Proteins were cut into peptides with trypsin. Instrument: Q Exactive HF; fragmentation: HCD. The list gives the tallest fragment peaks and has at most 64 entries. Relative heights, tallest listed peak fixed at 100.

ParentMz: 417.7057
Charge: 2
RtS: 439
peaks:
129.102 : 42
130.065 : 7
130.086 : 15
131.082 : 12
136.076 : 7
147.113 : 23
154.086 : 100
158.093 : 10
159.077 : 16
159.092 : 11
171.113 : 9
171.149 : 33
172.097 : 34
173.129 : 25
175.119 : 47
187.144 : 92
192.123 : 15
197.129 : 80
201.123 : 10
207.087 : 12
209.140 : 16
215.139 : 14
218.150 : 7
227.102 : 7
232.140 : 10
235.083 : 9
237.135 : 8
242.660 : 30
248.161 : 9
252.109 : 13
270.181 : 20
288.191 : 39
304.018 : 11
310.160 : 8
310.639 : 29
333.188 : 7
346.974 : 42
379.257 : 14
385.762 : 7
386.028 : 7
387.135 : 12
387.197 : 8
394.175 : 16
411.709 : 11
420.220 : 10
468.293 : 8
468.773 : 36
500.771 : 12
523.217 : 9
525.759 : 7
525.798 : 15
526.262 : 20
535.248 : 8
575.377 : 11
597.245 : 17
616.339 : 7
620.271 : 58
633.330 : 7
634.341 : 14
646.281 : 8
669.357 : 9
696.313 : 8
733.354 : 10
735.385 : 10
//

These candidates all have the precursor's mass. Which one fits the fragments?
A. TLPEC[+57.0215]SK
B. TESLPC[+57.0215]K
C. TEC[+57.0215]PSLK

Choice A, TLPEC[+57.0215]SK.

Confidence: 98%
Fragment assignments: {"147.113": "y(1)", "394.175": "y(3)", "523.217": "y(4)", "620.271": "y(5)", "310.639": "y(5)^2+", "733.354": "y(6)", "215.139": "b(2)", "129.102": "y(1)-H2O", "130.086": "y(1)-NH3", "197.129": "b(2)-H2O", "187.144": "a(2)", "387.135": "internal PEC[+57.0215]"}